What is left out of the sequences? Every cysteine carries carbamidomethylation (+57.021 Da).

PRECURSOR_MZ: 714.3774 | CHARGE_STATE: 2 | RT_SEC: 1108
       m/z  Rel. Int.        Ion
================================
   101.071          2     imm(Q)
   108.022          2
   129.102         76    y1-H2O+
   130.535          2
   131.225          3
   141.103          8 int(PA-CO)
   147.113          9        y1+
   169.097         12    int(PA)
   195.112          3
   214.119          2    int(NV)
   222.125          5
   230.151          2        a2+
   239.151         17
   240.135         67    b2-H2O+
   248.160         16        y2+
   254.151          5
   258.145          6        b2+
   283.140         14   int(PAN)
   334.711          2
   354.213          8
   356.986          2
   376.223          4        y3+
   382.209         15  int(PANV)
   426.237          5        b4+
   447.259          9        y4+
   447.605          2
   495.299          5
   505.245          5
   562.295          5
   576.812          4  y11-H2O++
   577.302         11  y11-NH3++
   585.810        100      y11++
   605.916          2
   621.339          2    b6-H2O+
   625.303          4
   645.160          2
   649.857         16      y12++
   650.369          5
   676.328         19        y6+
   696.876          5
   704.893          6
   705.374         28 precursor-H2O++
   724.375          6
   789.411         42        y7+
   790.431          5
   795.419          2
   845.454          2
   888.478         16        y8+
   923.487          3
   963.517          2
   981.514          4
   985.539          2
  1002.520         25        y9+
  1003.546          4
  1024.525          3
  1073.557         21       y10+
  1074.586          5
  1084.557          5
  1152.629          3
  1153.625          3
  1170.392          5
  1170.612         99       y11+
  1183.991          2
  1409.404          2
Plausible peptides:
  Q[+0.9840]KPANVLNDAQTK (confidence 0.99)
Formula: C60H102N18O22; Monoisotopic mass: 1426.7416 Da; Intensity explained: 81%; Bond coverage: 11 of 12; Source protein: Thyroglobulin (TG, P01266); Observed mass: 1426.740 Da

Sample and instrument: Sample: Homo sapiens. Enzymatic digestion was performed using trypsin. MS2 fragmentation method: HCD.